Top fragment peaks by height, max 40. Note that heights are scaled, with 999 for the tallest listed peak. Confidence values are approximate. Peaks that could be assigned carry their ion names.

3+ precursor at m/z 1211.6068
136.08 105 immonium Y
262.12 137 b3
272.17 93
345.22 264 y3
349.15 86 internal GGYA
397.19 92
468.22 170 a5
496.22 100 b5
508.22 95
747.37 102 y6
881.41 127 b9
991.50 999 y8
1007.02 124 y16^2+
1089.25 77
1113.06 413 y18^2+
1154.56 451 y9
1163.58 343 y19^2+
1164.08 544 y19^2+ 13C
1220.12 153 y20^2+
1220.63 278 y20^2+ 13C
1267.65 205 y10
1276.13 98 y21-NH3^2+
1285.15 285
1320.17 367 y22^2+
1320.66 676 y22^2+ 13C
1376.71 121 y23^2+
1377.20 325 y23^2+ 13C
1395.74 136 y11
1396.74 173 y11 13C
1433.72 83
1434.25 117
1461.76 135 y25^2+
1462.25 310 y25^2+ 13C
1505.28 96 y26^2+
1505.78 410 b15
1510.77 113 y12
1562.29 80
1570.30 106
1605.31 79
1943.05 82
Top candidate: FGGYAQSGLLAEITPDK(fo)AFQDKLYPFTWDAVR
Chance of being right: 80%
Could also be: none
Precursor neutral mass: 3631.799 Da

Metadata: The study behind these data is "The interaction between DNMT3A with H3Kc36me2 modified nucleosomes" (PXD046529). The sample material stems from Homo sapiens. Recorded for this sample: material: recombinant DNMT3A1 (1-427) in complex with H3Kc36me2 nucleosomes; treatment: EDC/sulfo-NHS cross-linking; extract: gel bands above DNMT3A1 1-427, tryptic digest. The proteins had been digested by trypsin. What were the spectra measured on? Orbitrap Fusion Lumos.